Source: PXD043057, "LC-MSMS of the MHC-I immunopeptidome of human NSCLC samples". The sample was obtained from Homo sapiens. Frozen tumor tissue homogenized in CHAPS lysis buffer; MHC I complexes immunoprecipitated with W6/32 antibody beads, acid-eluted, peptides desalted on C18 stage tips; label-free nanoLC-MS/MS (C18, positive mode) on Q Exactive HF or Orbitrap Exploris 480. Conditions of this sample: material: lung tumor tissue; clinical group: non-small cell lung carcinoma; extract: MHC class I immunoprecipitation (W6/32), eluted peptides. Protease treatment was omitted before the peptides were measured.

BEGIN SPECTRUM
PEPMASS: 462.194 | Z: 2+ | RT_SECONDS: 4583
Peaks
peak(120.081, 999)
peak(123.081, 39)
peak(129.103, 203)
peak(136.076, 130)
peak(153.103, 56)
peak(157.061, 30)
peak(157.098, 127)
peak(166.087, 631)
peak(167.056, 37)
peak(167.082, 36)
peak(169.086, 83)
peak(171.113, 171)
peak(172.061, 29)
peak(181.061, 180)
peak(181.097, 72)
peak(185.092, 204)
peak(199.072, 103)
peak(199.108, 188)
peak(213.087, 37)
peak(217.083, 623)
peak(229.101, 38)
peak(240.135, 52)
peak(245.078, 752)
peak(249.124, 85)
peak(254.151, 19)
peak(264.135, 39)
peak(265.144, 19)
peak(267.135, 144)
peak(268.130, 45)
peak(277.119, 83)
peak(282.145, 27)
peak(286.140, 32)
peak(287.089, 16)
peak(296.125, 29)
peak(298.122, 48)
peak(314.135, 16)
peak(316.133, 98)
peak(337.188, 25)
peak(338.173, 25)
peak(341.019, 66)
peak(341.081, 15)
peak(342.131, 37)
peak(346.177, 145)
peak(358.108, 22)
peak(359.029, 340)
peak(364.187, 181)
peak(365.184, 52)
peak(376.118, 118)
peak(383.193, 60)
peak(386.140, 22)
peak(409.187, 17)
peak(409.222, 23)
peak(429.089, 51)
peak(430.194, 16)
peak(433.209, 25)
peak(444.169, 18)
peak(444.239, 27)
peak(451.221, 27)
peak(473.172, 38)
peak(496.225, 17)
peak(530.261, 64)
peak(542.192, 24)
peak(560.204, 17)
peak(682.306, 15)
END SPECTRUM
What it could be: {"DEMPSPTF": "99%"}
Calculated monoisotopic mass: 922.3742 Da
Share of listed intensity explained: 72%
Bond coverage: 6 of 7
Source protein: Apolipoprotein C-II (APOC2, P02655)
Location: 29-36
Organism: Homo sapiens
Neutral mass: 922.373 Da
Order not shown by the fragments: D1-E2
What each peak is: 166.09 [y1]; 267.14 [y2]; 364.19 [y3]; 451.22 [y4]; 245.08 [b2]; 376.12 [b3]; 473.17 [b4]; 560.20 [b5]; 249.12 [y2-H2O]; 346.18 [y3-H2O]; 433.21 [y4-H2O]; 530.26 [y5-H2O]; 358.11 [b3-H2O]; 542.19 [b5-H2O]; 217.08 [a2]; 157.10 [int(PS-CO)]; 167.08 [int(PS-H2O)]; 171.11 [int(PT-CO)]; 181.10 [int(PT-H2O)]; 185.09 [int(PS)]; 199.11 [int(PT)]; 229.10 [int(MP)]; 264.14 [int(PSP-H2O)]; 268.13 [int(SPT-H2O)]; 282.15 [int(PSP)]; 286.14 [int(SPT)]; 298.12 [int(MPS-H2O)]; 316.13 [int(MPS)]; 383.19 [int(PSPT)]; 120.08 [immonium F]